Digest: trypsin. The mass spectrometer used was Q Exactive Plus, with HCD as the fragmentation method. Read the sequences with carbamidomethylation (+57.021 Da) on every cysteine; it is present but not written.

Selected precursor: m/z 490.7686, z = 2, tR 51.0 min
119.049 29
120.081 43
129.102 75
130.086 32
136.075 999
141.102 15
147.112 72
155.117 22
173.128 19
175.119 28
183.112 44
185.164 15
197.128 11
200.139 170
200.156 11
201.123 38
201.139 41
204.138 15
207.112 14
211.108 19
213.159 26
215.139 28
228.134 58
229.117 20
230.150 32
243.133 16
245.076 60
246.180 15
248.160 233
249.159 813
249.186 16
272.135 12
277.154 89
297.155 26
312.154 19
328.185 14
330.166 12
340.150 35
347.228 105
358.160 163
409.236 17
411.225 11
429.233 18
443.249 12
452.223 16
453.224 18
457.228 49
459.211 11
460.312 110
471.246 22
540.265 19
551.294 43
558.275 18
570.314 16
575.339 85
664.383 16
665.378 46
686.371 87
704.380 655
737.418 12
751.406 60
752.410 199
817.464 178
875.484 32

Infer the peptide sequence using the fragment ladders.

For the precursor at m/z 490.7686 in charge state 2+, the neutral mass is 979.523 Da.

y series, read from the C-terminus, starting from water plus a proton (19.018):
y1 147.112: +128.094 = K
y2 248.160: +101.048 = T
y3 347.228: +99.068 = V
y4 460.312: +113.084 = L/I
y5 575.339: +115.027 = D
y6 704.380: +129.041 = E
y7 817.464: +113.084 = L/I
Delta mass, final y ion to intact peptide (MH+): 163.07 = Y

So the match is YIEDIVTK, and its mass works out to 979.523 Da. The steps do not tell L from I, so the letters chosen there are not shown by the ladders.

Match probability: 99%
Annotation: 147.112: y1 | 248.160: y2 | 347.228: y3 | 460.312: y4 | 575.339: y5 | 704.380: y6 | 817.464: y7 | 409.236: y7 2+ | 277.154: b2 | 129.102: y1-H2O | 130.086: y1-NH3 | 230.150: y2-H2O | 686.371: y6-H2O | 249.159: a2 | 173.128: VT-CO internal | 183.112: VT-H2O internal | 185.164: IV-CO internal | 201.123: VT internal | 213.159: IV internal | 215.139: IE-CO internal | 229.117: DI internal | 243.133: IE internal | 245.076: ED internal | 328.185: DIV internal | 340.150: IED-H2O internal | 358.160: IED internal | 429.233: DIVT internal | 457.228: EDIV internal | 471.246: IEDI internal | 136.075: imm. Y